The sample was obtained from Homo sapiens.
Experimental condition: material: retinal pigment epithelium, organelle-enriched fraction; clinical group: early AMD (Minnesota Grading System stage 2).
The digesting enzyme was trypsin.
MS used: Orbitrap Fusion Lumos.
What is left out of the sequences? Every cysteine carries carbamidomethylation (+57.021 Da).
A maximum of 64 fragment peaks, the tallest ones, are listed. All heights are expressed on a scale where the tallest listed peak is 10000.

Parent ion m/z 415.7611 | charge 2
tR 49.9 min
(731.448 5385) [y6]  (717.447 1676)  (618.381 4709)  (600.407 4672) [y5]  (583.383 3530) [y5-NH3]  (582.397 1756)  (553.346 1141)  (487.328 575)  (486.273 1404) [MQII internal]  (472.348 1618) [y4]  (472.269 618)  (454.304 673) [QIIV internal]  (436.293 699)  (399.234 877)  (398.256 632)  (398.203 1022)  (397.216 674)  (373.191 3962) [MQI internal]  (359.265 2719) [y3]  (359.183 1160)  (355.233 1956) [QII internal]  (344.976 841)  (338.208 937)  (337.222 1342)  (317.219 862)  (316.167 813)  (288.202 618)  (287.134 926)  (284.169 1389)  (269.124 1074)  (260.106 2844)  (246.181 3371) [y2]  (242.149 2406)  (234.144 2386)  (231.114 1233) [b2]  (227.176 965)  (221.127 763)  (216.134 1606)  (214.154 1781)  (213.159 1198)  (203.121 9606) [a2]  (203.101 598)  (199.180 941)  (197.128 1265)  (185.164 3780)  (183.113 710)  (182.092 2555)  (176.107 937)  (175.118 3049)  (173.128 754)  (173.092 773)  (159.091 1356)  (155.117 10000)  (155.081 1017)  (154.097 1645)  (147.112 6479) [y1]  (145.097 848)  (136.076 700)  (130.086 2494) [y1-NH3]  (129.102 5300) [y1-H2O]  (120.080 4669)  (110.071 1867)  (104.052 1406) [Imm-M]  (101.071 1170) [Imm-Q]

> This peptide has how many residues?
7 amino acid residues.

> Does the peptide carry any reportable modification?
No.

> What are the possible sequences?
VMQIIVK
Probability correct: 0.99
Alternatives: nothing close

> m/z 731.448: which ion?
m/z 731.448 is labelled y6, which refers to the last 6 residues (MQIIVK), charge 1+.

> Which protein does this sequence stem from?
Protein kinase C theta type (PRKCQ, Q04759), residues 69 to 75.